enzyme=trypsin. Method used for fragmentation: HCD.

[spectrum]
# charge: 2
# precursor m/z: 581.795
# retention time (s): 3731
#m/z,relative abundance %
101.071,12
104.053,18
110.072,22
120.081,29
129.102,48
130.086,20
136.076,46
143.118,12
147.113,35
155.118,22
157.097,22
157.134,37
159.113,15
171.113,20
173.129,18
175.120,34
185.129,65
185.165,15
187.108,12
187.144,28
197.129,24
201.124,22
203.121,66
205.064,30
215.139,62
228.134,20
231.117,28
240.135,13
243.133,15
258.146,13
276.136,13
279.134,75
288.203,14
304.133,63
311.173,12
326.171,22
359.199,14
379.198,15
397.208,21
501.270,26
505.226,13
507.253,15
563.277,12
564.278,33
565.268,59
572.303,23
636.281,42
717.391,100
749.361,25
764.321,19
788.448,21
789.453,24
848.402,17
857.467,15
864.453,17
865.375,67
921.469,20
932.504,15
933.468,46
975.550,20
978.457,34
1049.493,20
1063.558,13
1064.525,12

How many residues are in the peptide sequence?
Number of residues: 10.

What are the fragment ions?
y1	147.113
y4	505.226
y6	764.321
y7	865.375
y8	978.457
y9	1049.493
b2	185.129
y1-H2O	129.102
y1-NH3	130.086
a2	157.134
Q immonium	101.071
M immonium	104.053

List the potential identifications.
#1 LALTQMDQDK 0.99

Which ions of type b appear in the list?
b2.

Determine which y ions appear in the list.
y1, y4, y6, y7, y8 and y9.

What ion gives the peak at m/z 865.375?
m/z 865.375: y7, the last 7 residues (TQMDQDK), charge 1+.